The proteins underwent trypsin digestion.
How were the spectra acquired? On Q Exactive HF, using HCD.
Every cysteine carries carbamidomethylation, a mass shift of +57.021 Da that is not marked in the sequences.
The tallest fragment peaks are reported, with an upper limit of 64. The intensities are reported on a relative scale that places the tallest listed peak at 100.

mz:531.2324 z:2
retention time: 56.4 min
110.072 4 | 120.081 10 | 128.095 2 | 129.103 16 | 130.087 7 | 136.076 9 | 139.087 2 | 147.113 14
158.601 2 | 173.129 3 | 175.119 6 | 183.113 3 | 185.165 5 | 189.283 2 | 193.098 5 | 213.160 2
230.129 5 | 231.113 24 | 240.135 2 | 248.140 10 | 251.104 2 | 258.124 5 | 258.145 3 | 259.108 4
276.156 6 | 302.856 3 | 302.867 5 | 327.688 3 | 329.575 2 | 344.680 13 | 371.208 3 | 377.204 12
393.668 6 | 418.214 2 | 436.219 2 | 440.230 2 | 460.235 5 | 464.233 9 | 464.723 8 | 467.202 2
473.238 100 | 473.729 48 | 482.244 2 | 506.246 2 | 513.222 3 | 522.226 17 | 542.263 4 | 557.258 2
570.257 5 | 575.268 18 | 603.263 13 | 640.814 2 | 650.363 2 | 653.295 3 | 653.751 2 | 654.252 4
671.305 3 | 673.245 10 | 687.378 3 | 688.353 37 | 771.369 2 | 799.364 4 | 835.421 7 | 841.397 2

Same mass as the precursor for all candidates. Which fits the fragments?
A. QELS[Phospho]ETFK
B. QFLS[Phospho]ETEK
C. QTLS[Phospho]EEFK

Best fit: B

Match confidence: very high, 99%
Fragment assignments: 147.113 (y1+ +K), 276.156 (y2+ +E), 377.204 (y3+ +T), 506.246 (y4+ +E), 673.245 (y5+ +S[Phospho]), 393.668 (y6++ +L), 467.202 (y7++ +F), 129.103 (y1-H2O+), 130.087 (y1-NH3+), 258.145 (y2-H2O+), 575.268 (y5-H3PO4+), 688.353 (y6-H3PO4+), 344.680 (y6-H3PO4++), 835.421 (y7-H3PO4+), 418.214 (y7-H3PO4++), 258.124 (b2-H2O+), 259.108 (b2-NH3+), 371.208 (b3-H2O+), 248.140 (a2+), 482.244 (p-H3PO4++), 522.226 (p-H2O++), 120.081 (F immonium)